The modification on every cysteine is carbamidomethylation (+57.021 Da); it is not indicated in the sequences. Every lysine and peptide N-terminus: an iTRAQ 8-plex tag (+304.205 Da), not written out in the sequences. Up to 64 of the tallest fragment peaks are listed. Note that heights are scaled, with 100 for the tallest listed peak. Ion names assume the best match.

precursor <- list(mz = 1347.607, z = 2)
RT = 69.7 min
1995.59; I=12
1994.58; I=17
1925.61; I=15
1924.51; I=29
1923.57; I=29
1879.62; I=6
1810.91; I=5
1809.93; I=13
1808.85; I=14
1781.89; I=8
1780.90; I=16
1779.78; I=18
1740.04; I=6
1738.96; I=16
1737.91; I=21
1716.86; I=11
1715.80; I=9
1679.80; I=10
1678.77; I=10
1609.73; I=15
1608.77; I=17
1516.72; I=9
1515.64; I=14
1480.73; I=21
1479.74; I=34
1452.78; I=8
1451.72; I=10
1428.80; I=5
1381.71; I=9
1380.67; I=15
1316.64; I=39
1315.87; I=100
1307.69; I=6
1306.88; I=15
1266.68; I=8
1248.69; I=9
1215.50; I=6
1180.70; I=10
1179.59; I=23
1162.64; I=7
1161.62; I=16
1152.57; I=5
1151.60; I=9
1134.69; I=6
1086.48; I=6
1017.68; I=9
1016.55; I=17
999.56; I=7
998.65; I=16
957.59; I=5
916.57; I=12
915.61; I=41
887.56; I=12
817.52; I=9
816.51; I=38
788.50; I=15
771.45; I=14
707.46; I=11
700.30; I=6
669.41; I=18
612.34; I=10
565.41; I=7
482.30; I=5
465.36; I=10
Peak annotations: 482.30 = y5, 700.30 = y7, 771.45 = y8, 957.59 = y10, 1086.48 = y11, 1215.50 = y12, 1428.80 = y14, 1515.64 = y15, 1678.77 = y16, 1779.78 = y17, 465.36 = b1, 612.34 = b2, 669.41 = b3, 816.51 = b4, 915.61 = b5, 1016.55 = b6, 1179.59 = b7, 1266.68 = b8, 1380.67 = b9, 1479.74 = b10, 1608.77 = b11, 1737.91 = b12, 1808.85 = b13, 998.65 = b6-H2O, 1161.62 = b7-H2O, 1248.69 = b8-H2O, 788.50 = a4, 887.56 = a5, 1151.60 = a7, 1451.72 = a10, 817.52 = b4 13C, 916.57 = b5 13C, 999.56 = b6-H2O 13C, 1017.68 = b6 13C, 1162.64 = b7-H2O 13C, 1180.70 = b7 13C, 1381.71 = b9 13C, 1480.73 = b10 13C, 1516.72 = y15 13C, 1609.73 = b11 13C, 1679.80 = y16 13C, 1738.96 = b12 13C, 1780.90 = y17 13C, 1809.93 = b13 13C
Proposed sequence: CFGFVTYSNVEEADAAM[Oxidation]AASPH (prob. 70%); alternatively CFGFVTYSNVEEADAAMAASP[Oxidation]H (prob. 15%); alternatively CFGFVTYSNVEEADAAMAASPH[Oxidation] (prob. 10%)
Too few site-determining ions to place the modification firmly.
Protein: Heterogeneous nuclear ribonucleoprotein A0 (Hnrnpa0, A0ABK0LU98)

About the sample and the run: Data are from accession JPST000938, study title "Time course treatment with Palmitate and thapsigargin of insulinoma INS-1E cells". The biological material was derived from Rattus rattus. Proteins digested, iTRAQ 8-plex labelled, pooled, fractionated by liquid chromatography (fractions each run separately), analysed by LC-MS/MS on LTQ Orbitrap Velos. Sample details: material: INS-1E insulinoma cells; strain: INS-1E. The digesting enzyme was trypsin. The fragmentation method was CID, and the measurements were made on LTQ Orbitrap Velos. Fragments were measured at unit resolution, so match them within 0.5 m/z.